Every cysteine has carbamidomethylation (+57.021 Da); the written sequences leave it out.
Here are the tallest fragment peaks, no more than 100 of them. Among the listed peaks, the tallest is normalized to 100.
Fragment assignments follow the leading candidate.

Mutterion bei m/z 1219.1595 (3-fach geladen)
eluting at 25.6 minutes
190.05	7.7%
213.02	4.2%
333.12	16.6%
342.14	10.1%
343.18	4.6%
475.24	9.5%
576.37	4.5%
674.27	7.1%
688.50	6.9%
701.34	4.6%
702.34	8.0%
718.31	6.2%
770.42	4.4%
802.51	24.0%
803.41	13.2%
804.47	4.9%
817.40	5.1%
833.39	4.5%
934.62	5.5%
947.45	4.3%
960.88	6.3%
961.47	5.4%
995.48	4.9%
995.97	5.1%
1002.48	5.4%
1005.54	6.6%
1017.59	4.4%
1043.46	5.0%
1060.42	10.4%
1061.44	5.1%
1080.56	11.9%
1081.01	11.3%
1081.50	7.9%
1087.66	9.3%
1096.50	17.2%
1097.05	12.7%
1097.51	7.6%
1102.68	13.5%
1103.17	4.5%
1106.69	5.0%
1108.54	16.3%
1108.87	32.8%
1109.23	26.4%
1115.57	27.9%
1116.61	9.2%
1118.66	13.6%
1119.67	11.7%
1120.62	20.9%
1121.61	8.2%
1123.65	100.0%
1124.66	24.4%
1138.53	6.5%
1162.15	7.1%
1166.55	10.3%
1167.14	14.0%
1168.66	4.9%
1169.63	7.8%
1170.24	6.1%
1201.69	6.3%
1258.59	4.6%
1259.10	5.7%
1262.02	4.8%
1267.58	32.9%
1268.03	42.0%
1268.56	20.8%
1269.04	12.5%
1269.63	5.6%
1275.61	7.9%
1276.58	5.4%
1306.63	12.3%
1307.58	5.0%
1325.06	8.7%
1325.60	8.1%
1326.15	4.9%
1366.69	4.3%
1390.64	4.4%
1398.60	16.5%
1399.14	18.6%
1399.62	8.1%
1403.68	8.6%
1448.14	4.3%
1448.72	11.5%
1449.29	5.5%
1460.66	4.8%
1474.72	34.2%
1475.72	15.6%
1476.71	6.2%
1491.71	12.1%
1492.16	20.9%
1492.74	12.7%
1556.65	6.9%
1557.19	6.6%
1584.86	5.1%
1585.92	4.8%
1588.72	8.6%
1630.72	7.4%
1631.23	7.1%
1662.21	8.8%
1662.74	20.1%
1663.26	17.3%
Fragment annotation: 333.12 = b3, 475.24 = y3, 576.37 = y4, 674.27 = b6, 702.34 = y11++, 802.51 = y6, 803.41 = y6 isotope, 995.48 = y16++, 1060.42 = b20-H2O++, 1080.56 = y18++, 1108.87 = y29+++, 1115.57 = y9, 1116.61 = y9 isotope, 1166.55 = y20++, 1268.03 = y22++, 1275.61 = y10, 1276.58 = y10 isotope, 1325.06 = y23++, 1398.60 = y24++, 1403.68 = y11, 1448.14 = y25++, 1491.71 = y26++, 1662.21 = y29++
Best match: DGCPDESVM(ox)DSDGDGIRDSLDQCPSEPETWNR (0.99)
Calculated monoisotopic mass: 3654.4417 Da | Mass error: +4.1 ppm | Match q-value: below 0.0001 | Source protein: AAA ATPase containing von Willebrand factor type A (VWA) domain (Nmar_1528, A9A4X0) | Protein positions: 434-465 | Protein's organism: Nitrosopumilus maritimus | Precursor neutral mass: 3654.457 Da

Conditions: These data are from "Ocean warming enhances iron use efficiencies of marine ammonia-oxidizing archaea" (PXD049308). Source organism: Nitrosopumilus maritimus SCM1. Recorded for this sample: strain: SCM1; material: whole cells; medium: trace metal clean medium with 1 mM ammonia. Peptides were produced with trypsin as the protease. What were the spectra measured on? Orbitrap Fusion. Fragment tolerance: 0.5 m/z.